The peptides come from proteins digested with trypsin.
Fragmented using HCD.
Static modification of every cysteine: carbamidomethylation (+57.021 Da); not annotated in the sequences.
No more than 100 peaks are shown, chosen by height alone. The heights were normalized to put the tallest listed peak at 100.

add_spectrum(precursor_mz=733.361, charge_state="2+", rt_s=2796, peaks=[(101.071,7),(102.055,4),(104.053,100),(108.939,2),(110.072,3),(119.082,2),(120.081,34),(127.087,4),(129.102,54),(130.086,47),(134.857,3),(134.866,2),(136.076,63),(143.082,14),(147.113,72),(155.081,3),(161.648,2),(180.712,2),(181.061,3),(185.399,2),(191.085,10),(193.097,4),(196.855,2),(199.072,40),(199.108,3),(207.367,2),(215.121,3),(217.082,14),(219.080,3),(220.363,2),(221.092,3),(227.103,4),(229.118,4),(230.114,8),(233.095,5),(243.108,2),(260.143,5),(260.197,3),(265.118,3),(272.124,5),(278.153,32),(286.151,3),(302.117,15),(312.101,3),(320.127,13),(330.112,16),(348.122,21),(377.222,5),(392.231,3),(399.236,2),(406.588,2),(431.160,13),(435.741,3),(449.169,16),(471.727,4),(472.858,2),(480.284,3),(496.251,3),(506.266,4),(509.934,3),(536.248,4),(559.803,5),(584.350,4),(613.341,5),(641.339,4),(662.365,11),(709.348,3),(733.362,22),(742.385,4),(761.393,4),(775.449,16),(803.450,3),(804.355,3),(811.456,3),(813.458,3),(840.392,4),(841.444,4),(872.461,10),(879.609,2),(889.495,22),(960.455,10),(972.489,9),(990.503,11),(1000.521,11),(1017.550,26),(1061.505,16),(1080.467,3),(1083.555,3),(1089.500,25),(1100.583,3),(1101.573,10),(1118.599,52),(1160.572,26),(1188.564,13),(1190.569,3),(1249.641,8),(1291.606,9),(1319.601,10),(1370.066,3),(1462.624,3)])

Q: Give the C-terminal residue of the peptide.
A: K, lysine.

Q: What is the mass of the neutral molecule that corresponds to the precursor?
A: The expression (m/z − 1.00728) × 2 evaluates to 1464.707 Da.

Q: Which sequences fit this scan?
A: (ac)-SSMTQNLREVMK (prob. 99%)

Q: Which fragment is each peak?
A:
101.071 imm. Q
102.055 a1
104.053 imm. M
129.102 y1-H2O
130.086 y1-NH3
147.113 y1
191.085 internal SM-CO
199.072 b2-H2O
217.082 b2
219.080 internal SM
229.118 internal EV
230.114 internal TQ
233.095 internal MT
243.108 internal QN
260.143 y2-H2O
278.153 y2
286.151 internal RE
320.127 a3
330.112 b3-H2O
348.122 b3
377.222 y3
399.236 internal LRE
431.160 b4-H2O
449.169 b4
471.727 b8-H2O²⁺
506.266 y4
536.248 b9-H2O²⁺
559.803 y9²⁺
662.365 y5
733.362 p²⁺
775.449 y6
804.355 b7
872.461 y7-NH3
889.495 y7
960.455 b8
1000.521 y8-NH3
1017.550 y8
1061.505 a9
1089.500 b9
1100.583 y9-H2O
1101.573 y9-NH3
1118.599 y9
1160.572 a10
1188.564 b10
1249.641 y10
1291.606 a11
1319.601 b11

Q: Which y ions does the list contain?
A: y1, y2, y3, y4, y5, y6, y7, y8, y9 and y10.

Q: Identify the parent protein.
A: Acyl-coenzyme A thioesterase 13 (Acot13, Q9CQR4), residues 2 to 13.

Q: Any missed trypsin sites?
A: Uncut after R8; total 1.